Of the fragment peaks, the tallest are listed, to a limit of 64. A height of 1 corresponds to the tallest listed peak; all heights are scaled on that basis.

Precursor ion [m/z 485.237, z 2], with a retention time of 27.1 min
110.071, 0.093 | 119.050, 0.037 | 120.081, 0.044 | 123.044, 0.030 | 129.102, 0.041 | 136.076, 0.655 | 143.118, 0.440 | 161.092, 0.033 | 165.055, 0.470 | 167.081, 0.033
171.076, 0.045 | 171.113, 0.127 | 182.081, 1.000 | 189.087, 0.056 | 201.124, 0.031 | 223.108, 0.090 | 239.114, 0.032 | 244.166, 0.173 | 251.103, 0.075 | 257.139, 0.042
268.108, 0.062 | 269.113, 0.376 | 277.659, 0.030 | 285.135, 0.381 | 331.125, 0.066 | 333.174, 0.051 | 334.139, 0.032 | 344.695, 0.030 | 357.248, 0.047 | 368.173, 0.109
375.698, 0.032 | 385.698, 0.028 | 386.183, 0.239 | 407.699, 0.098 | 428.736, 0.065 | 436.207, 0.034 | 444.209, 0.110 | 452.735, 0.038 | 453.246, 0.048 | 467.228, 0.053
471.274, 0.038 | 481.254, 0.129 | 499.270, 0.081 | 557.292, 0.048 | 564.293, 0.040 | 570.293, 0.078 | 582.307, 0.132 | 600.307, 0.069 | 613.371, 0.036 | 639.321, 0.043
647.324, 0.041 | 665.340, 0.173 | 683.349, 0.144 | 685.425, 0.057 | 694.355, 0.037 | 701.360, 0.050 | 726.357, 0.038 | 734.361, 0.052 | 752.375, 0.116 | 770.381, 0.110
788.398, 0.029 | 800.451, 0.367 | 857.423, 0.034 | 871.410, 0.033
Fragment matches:
182.08 y1
136.08 imm(Y)
285.14 b2
269.11 y2
386.18 b3
683.35 b6-18
582.31 b5-18
481.25 b4-18
770.38 b7-18
368.17 b3-18
110.07 imm(H)
499.27 b4
251.10 y2-18
600.31 b5
189.09 internal-TS
701.36 b6
453.25 internal-HTIT
171.08 internal-TS-18
120.08 imm(F)
257.14 a2
471.27 a4
161.09 internal-TS-28
239.11 internal-HT
788.40 b7
385.70 b7-18^2
Ranked matches: {"FHTITTSY": "99%"}
Mods: none; Calculated monoisotopic mass: 968.4603 Da; Share of listed intensity explained: 54%; Backbone bonds with an ion: 6 of 7; Measured neutral mass: 968.459 Da; Peptide ends: one end was not made by the enzyme; Order not fixed by the main ion series: F1-H2

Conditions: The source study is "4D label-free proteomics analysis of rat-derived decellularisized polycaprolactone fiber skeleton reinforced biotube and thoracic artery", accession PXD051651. The analysed material came from Rattus norvegicus. The sample: material: decellularized polycaprolactone fiber reinforced biotube. The proteins underwent trypsin digestion. The instrument in this experiment was Orbitrap Fusion; ions were fragmented by HCD.